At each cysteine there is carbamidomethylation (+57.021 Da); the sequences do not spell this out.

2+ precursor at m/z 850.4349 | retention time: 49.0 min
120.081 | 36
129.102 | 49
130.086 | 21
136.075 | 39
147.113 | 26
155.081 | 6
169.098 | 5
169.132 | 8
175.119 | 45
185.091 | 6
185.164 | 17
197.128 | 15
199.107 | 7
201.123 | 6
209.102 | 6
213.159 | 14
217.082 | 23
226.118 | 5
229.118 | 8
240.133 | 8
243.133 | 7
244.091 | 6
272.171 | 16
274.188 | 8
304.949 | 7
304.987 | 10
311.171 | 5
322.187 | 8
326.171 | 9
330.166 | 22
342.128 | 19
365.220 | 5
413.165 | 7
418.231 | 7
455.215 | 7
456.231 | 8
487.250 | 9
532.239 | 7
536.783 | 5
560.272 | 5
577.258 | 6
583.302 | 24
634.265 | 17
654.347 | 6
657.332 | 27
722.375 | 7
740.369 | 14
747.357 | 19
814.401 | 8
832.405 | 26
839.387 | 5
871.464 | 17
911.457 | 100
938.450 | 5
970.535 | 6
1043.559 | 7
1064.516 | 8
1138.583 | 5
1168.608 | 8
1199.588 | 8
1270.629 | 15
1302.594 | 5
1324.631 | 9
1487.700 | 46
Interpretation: VLYGENLPPQDAEVR
How sure: high, 99%
Also possible: none close
Mods: none | Chemical formula: C75H118N20O25 | Theoretical neutral mass: 1698.8577 Da | Cleavages seen: 7 of 14 | Observed mass: 1698.855 Da | Residues the ladder does not order: V1-L2, G4-E5, N6-L7, P9-E13
Fragment ions:
* 175.12 = y1
* 274.19 = y2
* 814.40 = y7
* 911.46 = y8
* 456.23 = y8 2+
* 1138.58 = y10
* 1324.63 = y12
* 1487.70 = y13
* 213.16 = b2
* 185.16 = a2
* 136.08 = Y immonium

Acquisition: Sample from Mus musculus. Protease used: trypsin. Peptides were fragmented with HCD and the spectra were recorded on Q Exactive HF.